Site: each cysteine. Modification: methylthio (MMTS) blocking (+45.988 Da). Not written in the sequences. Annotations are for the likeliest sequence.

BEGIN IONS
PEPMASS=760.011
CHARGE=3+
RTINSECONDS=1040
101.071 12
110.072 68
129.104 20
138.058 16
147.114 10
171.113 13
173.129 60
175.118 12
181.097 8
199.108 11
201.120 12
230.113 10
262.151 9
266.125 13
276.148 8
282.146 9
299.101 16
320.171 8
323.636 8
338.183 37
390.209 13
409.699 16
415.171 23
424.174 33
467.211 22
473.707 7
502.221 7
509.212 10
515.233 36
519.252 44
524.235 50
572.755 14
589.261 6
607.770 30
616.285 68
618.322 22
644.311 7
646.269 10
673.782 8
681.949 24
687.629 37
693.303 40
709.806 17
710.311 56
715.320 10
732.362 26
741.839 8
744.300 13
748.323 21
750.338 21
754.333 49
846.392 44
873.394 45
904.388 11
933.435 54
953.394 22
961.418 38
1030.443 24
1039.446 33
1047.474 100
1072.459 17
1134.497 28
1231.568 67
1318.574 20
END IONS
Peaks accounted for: 175.118: y1; 262.151: y2; 390.209: y3; 519.252: y4; 618.322: y5; 732.362: y6; 1134.497: y10; 1039.446: y18²⁺; 693.303: y18³⁺; 201.120: b2; 338.183: b3; 846.392: b7; 933.435: b8; 467.211: b8²⁺; 1047.474: b9; 524.235: b9²⁺; 572.755: b10²⁺; 1231.568: b11; 616.285: b11²⁺; 502.221: y4-NH3; 320.171: b3-H2O; 1030.443: b9-NH3; 515.233: b9-H2O²⁺; 607.770: b11-NH3²⁺; 173.129: a2; 754.333: prec-NH3³⁺; 266.125: HQ internal; 509.212: HQQD internal; 101.071: imm(Q); 110.072: imm(H)
Assignment: TVHQQDHSNPSNSNNVEQSR [0.99]
Share of listed intensity explained: 63%
Backbone bonds with an ion: 13 of 19
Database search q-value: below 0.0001
Source protein: UBX domain-containing protein 4 (UBXN4, A0A8V0Z4X3)
Location: 447-466
Stretches of unproven order: T1-V2, Q4-H7, N12-N14

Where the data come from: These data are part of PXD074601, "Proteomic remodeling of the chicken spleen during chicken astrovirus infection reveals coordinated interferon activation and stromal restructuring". Species sampled: Gallus gallus. The study asks how chicken astrovirus infection, linked to white chick syndrome, changes the spleen proteome. Twenty-one-day-old specific-pathogen-free White Leghorn chickens were orally infected with the virus or given PBS, and spleens taken 4 days later were compared by label-free quantitative proteomics and integrated with earlier RNA-seq data. Recorded for this sample: strain: specific-pathogen-free White Leghorn; material: spleen; time: 4 days post-infection. Digested with trypsin. The instrument used was Q Exactive.